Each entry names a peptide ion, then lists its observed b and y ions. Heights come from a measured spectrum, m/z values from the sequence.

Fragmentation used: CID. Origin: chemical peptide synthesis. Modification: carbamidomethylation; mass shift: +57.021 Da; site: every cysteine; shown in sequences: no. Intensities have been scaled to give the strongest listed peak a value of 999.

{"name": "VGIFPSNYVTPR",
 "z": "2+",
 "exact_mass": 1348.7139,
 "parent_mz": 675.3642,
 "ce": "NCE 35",
 "msms": [[270.18,120,"b3"],[272.17,70,"y2"],[373.22,150,"y3"],[417.25,140,"b4"],[418.72,30,"y7^2"],[467.24,180,"y8^2"],[472.29,50,"y4"],[514.30,20,"b5"],[540.78,619,"y9^2"],[597.32,30,"y10^2"],[625.83,20,"y11^2"],[635.35,50,"y5"],[715.38,10,"b7"],[749.39,30,"y6"],[836.43,70,"y7"],[878.44,20,"b8"],[933.48,999,"y8"],[977.51,90,"b9"],[1078.56,50,"b10"],[1080.55,170,"y9"]]}

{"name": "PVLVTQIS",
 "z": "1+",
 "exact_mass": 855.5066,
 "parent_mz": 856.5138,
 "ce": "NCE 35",
 "msms": [[310.21,30,"b3"],[409.28,80,"b4"],[448.24,10,"y4"],[510.33,70,"b5"],[547.31,20,"y5"],[638.39,380,"b6"],[660.39,30,"y6"],[751.47,999,"b7"]]}

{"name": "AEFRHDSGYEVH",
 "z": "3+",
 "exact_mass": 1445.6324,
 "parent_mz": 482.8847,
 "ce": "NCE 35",
 "msms": [[156.08,290,"y1"],[201.09,160,"b2"],[252.63,20,"b4^2"],[255.15,330,"y2"],[321.16,150,"b5^2"],[346.16,10,"y6^2"],[378.67,619,"b6^2"],[384.19,50,"y3"],[403.67,20,"y7^2"],[422.19,300,"b7^2"],[450.70,130,"b8^2"],[472.20,40,"y8^2"],[504.26,40,"b4"],[532.23,200,"b9^2"],[547.25,70,"y4"],[550.25,90,"y9^2"],[596.75,999,"b10^2"],[604.27,240,"y5"],[623.78,819,"y10^2"],[641.32,110,"b5"],[646.29,410,"b11^2"],[688.30,140,"y11^2"],[691.30,300,"y6"],[756.34,40,"b6"],[806.33,70,"y7"],[900.40,20,"b8"],[1192.50,10,"b10"]]}

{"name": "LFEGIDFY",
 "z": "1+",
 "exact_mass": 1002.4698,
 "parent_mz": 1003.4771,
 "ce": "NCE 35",
 "msms": [[329.15,30,"y2"],[390.20,20,"b3"],[444.18,40,"y3"],[447.22,110,"b4"],[557.26,20,"y4"],[560.31,190,"b5"],[614.28,50,"y5"],[675.33,380,"b6"],[743.32,170,"y6"],[822.40,999,"b7"],[890.39,20,"y7"]]}

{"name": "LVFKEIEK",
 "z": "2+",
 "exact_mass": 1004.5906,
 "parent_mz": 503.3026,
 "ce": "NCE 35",
 "msms": [[147.11,20,"y1"],[213.16,180,"b2"],[276.16,90,"y2"],[360.23,20,"b3"],[389.24,80,"y3"],[397.23,440,"y6^2"],[430.25,10,"b7^2"],[446.76,290,"y7^2"],[488.32,40,"b4"],[518.28,120,"y4"],[617.37,50,"b5"],[646.38,170,"y5"],[730.45,60,"b6"],[793.45,999,"y6"],[859.49,130,"b7"],[892.51,50,"y7"]]}

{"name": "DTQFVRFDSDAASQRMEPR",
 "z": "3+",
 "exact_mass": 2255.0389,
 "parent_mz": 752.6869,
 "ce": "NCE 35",
 "msms": [[272.17,180,"y2"],[523.26,190,"y9^2"],[532.25,10,"y4"],[624.29,110,"y11^2"],[862.90,20,"b15^2"],[894.45,10,"b7"],[928.42,50,"b16^2"],[992.94,999,"b17^2"],[1009.47,80,"b8"],[1041.47,10,"b18^2"],[1096.51,20,"b9"],[1211.53,140,"b10"]]}

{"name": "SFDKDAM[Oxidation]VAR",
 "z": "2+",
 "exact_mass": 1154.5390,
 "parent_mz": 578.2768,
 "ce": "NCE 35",
 "msms": [[175.12,80,"y1"],[235.11,120,"b2"],[246.16,80,"y2"],[345.22,160,"y3"],[350.13,160,"b3"],[403.71,480,"y7^2"],[461.23,999,"y8^2"],[478.23,80,"b4"],[492.26,120,"y4"],[534.76,200,"y9^2"],[563.30,719,"y5"],[593.26,280,"b5"],[664.29,80,"b6"],[678.32,999,"y6"],[806.42,200,"y7"],[811.33,40,"b7"],[921.45,320,"y8"],[981.43,80,"b9"]]}

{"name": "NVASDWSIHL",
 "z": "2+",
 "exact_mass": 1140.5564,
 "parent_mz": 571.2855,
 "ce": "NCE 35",
 "msms": [[214.12,270,"b2"],[269.16,50,"y2"],[285.16,110,"b3"],[372.19,40,"b4"],[382.24,30,"y3"],[464.73,20,"y8^2"],[469.28,140,"y4"],[487.21,50,"b5"],[505.74,270,"b9^2"],[514.26,70,"y9^2"],[655.36,90,"y5"],[673.29,60,"b6"],[760.33,10,"b7"],[770.38,100,"y6"],[857.42,290,"y7"],[873.41,30,"b8"],[928.45,999,"y8"],[1010.47,20,"b9"]]}

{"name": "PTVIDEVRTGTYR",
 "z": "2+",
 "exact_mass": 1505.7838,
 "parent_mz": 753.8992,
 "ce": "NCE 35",
 "msms": [[298.18,70,"b3"],[338.18,40,"y2"],[377.20,10,"y6^2"],[411.26,40,"b4"],[426.74,310,"y7^2"],[439.23,30,"y3"],[491.26,999,"y8^2"],[496.25,120,"y4"],[526.29,130,"b5"],[548.77,70,"y9^2"],[597.30,290,"y5"],[605.31,80,"y10^2"],[654.85,90,"y11^2"],[655.33,100,"b6"],[666.84,30,"b12^2"],[705.37,130,"y12^2"],[852.47,210,"y7"],[910.50,130,"b8"],[981.51,190,"y8"],[1011.55,20,"b9"],[1068.57,30,"b10"],[1096.54,50,"y9"],[1169.62,40,"b11"],[1209.62,20,"y10"],[1332.68,160,"b12"]]}